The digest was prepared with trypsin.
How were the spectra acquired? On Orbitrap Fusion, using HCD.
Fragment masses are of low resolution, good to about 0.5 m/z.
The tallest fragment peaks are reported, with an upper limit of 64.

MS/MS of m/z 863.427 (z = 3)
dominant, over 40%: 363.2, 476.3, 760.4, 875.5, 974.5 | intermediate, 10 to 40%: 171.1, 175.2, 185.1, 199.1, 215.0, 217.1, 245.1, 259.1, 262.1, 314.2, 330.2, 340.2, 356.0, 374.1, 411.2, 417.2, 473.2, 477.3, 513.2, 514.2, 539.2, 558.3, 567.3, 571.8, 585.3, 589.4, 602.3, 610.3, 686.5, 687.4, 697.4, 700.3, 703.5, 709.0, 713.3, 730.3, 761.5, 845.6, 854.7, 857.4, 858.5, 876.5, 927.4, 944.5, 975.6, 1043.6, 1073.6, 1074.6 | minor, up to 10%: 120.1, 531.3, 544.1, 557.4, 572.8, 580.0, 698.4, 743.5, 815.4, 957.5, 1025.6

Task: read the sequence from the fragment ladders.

The precursor sits at m/z 863.427 with charge 3+, so the neutral mass is 2587.259 Da.

For the y series, read from the C-terminus and start from water plus a proton (19.018):
y1 175.2: +156.2 = R
y2 262.1: +86.9 = S
y3 363.2: +101.1 = T
y4 476.3: +113.1 = L/I
y5 589.4: +113.1 = L/I
y6 703.5: +114.1 = N
y7 760.4: +56.9 = G
y8 875.5: +115.1 = D
y9 974.5: +99.0 = V
y10 1073.6: +99.1 = V
Step from the final y ion to the whole peptide (MH+): 1514.7 = residues left unassigned

b ions: N-terminus first, starting mass one proton (1.007):
b2 217.1: +216.1 = possibly D + T, or E + S (order not shown)
b3 330.2: +113.1 = L/I
b4 417.2: +87.0 = S
b5 531.3: +114.1 = N
b6 602.3: +71.0 = A
b? 730.3: +128.0 = possibly K/Q, or A + G (order not shown)
b? 944.5: +214.2 = possibly D + V, or L/I + T (order not shown)
b? 1043.6: +99.1 = V

Between the cleavages of b 1043.6 and y 1073.6, by the precursor mass: 472.1 = residues left unassigned

Reading, N- to C-terminus: [gap 216.1]LSNA[gap 128.0][gap 214.2]V[gap 472.1]VVDGNLLTSR (unresolved stretches are given as masses). Each L may be isoleucine.

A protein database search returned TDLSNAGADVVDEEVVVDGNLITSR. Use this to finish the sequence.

216.1 Da is TD, whose residues add up to 216.075.
128.0 Da is GA, whose residues add up to 128.059.
214.2 Da is DV, whose residues add up to 214.095.
472.1 Da is DEEV, whose residues add up to 472.181.
Calculated mass 2587.261 Da; observed 2587.259 Da.

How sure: 99%
Identified fragments: 175.2 (y1), 199.1 (b2-H2O), 217.1 (b2), 262.1 (y2), 330.2 (b3), 363.2 (y3), 417.2 (b4), 476.3 (y4), 477.3 (y4 iso1), 513.2 (b5-H2O), 531.3 (b5), 580.0 (b12²⁺), 585.3 (b6-NH3), 589.4 (y5), 602.3 (b6), 703.5 (y6), 709.0 (b14²⁺), 713.3 (b8-NH3), 730.3 (b8), 743.5 (y7-NH3), 760.4 (y7), 761.5 (y7 iso1), 875.5 (y8), 876.5 (y8 iso1), 927.4 (b10-NH3), 944.5 (b10), 957.5 (y9-NH3), 974.5 (y9), 975.6 (y9 iso1), 1025.6 (b11-H2O), 1043.6 (b11), 1073.6 (y10), 1074.6 (y10 iso1)